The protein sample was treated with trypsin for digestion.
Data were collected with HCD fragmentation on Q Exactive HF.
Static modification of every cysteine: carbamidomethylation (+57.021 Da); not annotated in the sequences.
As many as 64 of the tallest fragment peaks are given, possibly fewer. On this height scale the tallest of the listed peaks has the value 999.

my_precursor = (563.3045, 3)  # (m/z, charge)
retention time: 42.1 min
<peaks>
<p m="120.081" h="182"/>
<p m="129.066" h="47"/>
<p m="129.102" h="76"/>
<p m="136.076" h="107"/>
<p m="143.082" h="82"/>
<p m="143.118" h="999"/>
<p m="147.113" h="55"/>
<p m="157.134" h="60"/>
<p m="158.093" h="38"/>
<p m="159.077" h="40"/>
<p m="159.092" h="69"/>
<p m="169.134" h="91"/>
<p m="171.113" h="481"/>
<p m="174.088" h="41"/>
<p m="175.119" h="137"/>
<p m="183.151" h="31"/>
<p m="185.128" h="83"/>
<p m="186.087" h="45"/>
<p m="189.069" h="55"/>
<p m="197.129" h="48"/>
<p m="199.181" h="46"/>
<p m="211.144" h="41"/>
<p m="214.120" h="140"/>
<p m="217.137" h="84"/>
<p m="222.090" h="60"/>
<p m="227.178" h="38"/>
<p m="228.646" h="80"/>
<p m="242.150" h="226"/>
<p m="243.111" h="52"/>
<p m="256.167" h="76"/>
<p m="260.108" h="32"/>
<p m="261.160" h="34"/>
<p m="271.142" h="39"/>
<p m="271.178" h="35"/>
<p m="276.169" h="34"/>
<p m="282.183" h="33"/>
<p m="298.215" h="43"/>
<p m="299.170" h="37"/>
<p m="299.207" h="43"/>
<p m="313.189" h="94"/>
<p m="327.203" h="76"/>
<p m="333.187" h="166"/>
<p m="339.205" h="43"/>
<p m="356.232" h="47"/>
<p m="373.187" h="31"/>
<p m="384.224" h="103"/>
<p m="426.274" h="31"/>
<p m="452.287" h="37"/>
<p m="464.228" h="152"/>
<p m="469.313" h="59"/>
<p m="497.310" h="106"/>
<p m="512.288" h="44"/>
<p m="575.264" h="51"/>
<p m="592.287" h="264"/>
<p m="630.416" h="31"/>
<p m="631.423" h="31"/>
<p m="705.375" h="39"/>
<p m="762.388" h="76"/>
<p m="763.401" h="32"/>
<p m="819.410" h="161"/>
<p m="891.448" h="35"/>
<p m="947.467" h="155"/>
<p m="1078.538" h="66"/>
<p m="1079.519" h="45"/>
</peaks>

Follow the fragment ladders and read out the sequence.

Converting the precursor at m/z 563.3045 (3+) to neutral mass gives 1686.892 Da.

Start at 19.018 (water plus a proton) and follow the y series from the C-terminus:
y1 175.119: +156.101 = R
y2 276.169: +101.050 = T
y3 333.187: +57.018 = G
y4 464.228: +131.041 = M
y5 592.287: +128.059 = Q
y6 705.375: +113.088 = L/I
y7 762.388: +57.013 = G
y8 819.410: +57.022 = G
y? 947.467: +128.057 = possibly Q, or A + G
The gap from the last y ion to the whole peptide (MH+) is 740.43, which corresponds to a stretch of undetermined residues

Here is the b series, read from the N-terminus and starting from a proton (1.007):
b2 171.113: +170.106 = possibly A + V, or G + L/I
b3 242.150: +71.037 = A
b4 313.189: +71.039 = A
b5 384.224: +71.035 = A
b6 497.310: +113.086 = L/I

From b 497.310, y 947.467 and the neutral mass: 244.13 = possibly F + P, or L/I + M

Result: [gap 170.106]AAAL[gap 244.13][gap 128.057]GGLQMGTR, incomplete where a mass is shown. Each L may be isoleucine.

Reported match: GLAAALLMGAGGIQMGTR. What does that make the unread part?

Gap 170.106 -> GL (170.106)
Gap 244.13 -> LM (244.125)
Gap 128.057 -> GA (128.059)
The peptide's calculated mass is 1686.891 Da.

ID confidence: 0.99
Peak identities: 129.07: GA internal, 143.08: AA internal, 143.12: a(2), 157.13: LA-CO internal, 158.09: y(1)-NH3, 159.08: GT internal, 171.11: b(2), 175.12: y(1), 185.13: LA internal, 186.09: GAG internal, 189.07: MG internal, 199.18: LL-CO internal, 214.12: AAA internal, 227.18: LL internal, 242.15: b(3), 243.11: GAGG internal, 256.17: LAA internal, 260.11: QM internal, 276.17: y(2), 299.17: GIQ internal, 313.19: b(4), 327.20: LAAA internal, 333.19: y(3), 356.23: a(5), 373.19: y(7)-NH3(2+), 384.22: b(5), 464.23: y(4), 469.31: a(6), 497.31: b(6), 575.26: y(5)-NH3, 592.29: y(5), 705.38: y(6), 762.39: y(7), 819.41: y(8), 947.47: y(10)